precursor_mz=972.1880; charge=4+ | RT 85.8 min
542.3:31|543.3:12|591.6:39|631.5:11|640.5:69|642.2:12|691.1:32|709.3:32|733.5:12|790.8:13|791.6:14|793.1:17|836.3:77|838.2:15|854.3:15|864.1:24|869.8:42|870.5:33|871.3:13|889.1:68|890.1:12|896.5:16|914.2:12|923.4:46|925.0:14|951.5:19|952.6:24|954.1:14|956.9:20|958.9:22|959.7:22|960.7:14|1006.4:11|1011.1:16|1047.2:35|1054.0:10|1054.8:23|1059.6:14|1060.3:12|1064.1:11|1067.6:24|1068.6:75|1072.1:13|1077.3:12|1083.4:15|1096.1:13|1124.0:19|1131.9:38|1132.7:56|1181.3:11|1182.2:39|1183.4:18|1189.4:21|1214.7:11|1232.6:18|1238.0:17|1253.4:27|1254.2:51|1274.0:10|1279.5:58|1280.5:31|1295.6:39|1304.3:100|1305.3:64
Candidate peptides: {"(+304.21)-SFADENNVFHDPVDGWQNETPSGSLES(+79.97)PAQAR": 0.95}
PTMs: a TMTpro tag on the N-terminus and phosphorylation on S27; Formula: C158[13C]7H243N44[15N]2O61P; Precursor error: -0.3 ppm; Bonds covered: 13 of 31; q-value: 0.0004
Peaks accounted for:
542.3:31 <y5>|543.3:12 <y5 iso1>|591.6:39 <unassigned>|631.5:11 <unassigned>|640.5:69 <y12^2>|642.2:12 <unassigned>|691.1:32 <unassigned>|709.3:32 <y6>|733.5:12 <b10^2>|790.8:13 <b11^2>|791.6:14 <unassigned>|793.1:17 <unassigned>|836.3:77 <unassigned>|838.2:15 <y7>|854.3:15 <b5>|864.1:24 <unassigned>|869.8:42 <unassigned>|870.5:33 <unassigned>|871.3:13 <unassigned>|889.1:68 <b13^2>|890.1:12 <unassigned>|896.5:16 <unassigned>|914.2:12 <unassigned>|923.4:46 <unassigned>|925.0:14 <unassigned>|951.5:19 <y8>|952.6:24 <unassigned>|954.1:14 <unassigned>|956.9:20 <unassigned>|958.9:22 <unassigned>|959.7:22 <unassigned>|960.7:14 <unassigned>|1006.4:11 <unassigned>|1011.1:16 <unassigned>|1047.2:35 <unassigned>|1054.0:10 <unassigned>|1054.8:23 <unassigned>|1059.6:14 <unassigned>|1060.3:12 <unassigned>|1064.1:11 <unassigned>|1067.6:24 <unassigned>|1068.6:75 <unassigned>|1072.1:13 <unassigned>|1077.3:12 <unassigned>|1083.4:15 <unassigned>|1096.1:13 <unassigned>|1124.0:19 <unassigned>|1131.9:38 <b17^2>|1132.7:56 <unassigned>|1181.3:11 <unassigned>|1182.2:39 <y11>|1183.4:18 <y11 iso1>|1189.4:21 <b18^2>|1214.7:11 <unassigned>|1232.6:18 <unassigned>|1238.0:17 <unassigned>|1253.4:27 <b19^2>|1254.2:51 <unassigned>|1274.0:10 <unassigned>|1279.5:58 <y12>|1280.5:31 <y12 iso1>|1295.6:39 <unassigned>|1304.3:100 <b20^2>|1305.3:64 <unassigned>

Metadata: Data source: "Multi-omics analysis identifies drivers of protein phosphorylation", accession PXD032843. Organism: Mus musculus. Proteins were cut into peptides with trypsin. How were the ions fragmented? By CID. The fragment scans are low resolution (about ±0.5 m/z).